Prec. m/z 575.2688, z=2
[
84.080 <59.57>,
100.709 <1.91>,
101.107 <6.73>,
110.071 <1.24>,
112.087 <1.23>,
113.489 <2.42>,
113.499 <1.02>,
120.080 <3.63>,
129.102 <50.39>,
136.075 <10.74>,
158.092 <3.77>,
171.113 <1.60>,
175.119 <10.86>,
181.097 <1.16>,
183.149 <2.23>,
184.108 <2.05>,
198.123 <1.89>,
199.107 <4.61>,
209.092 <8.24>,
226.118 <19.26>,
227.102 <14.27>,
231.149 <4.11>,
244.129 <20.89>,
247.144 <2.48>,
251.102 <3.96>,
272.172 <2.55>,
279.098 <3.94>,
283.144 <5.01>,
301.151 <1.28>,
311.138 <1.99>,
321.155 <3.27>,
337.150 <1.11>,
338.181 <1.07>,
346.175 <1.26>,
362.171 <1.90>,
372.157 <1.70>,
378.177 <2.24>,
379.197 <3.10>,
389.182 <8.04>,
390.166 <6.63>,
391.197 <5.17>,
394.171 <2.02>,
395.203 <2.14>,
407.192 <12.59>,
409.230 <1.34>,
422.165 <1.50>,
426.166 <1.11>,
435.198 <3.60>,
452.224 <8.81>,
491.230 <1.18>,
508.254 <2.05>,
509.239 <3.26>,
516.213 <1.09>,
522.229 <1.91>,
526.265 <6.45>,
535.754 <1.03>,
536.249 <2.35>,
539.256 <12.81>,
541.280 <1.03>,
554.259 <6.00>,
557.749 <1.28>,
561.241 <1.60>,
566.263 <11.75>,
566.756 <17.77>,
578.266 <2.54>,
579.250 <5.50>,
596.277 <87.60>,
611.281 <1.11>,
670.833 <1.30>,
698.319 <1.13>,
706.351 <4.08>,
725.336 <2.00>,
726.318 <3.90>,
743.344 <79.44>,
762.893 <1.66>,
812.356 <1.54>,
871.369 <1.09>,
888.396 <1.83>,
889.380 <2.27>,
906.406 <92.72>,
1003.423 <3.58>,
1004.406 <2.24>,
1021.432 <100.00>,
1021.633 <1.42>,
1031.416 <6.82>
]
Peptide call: KDYFGSGGYR (confidence 0.99)
Molecular formula: C52H72N14O16 | Monoisotopic mass: 1148.5251 Da | Error: -1.8 ppm | Intensity explained: 83% | Backbone bonds with an ion: 9 of 9
What each peak is:
84.080 → Imm-K-17
101.107 → a(1)
112.087 → Imm-R-17
120.080 → Imm-F
136.075 → Imm-Y
158.092 → y(1)-17
175.119 → y(1)
226.118 → b(2)-18
227.102 → b(2)-17
244.129 → b(2)
251.102 → int(DY-28)
279.098 → int(DY)
283.144 → int(YF-28)
311.138 → int(YF)
321.155 → y(2)-17
338.181 → y(2)
379.197 → a(3)
389.182 → b(3)-18
390.166 → b(3)-17
395.203 → y(3)
407.192 → b(3)
426.166 → int(DYF)
435.198 → y(4)-17
452.224 → y(4)
522.229 → y(5)-17
526.265 → a(4)
536.249 → b(4)-18
539.256 → y(5)
554.259 → b(4)
566.263 → prec-18^2
566.756 → prec-17^2
578.266 → y(6)-18
579.250 → y(6)-17
596.277 → y(6)
611.281 → b(5)
698.319 → b(6)
725.336 → y(7)-18
726.318 → y(7)-17
743.344 → y(7)
812.356 → b(8)
888.396 → y(8)-18
889.380 → y(8)-17
906.406 → y(8)
1003.423 → y(9)-18
1004.406 → y(9)-17
1021.432 → y(9)

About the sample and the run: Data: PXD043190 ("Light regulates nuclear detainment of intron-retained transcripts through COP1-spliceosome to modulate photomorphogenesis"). Taxon: Arabidopsis thaliana. Sample conditions: genotype: DCS2 overexpression (YFP tag); treatment: immunoprecipitation bait DCS2 (YFP tag). Digestion: trypsin. Fragmentation: HCD; instrument: Orbitrap Fusion.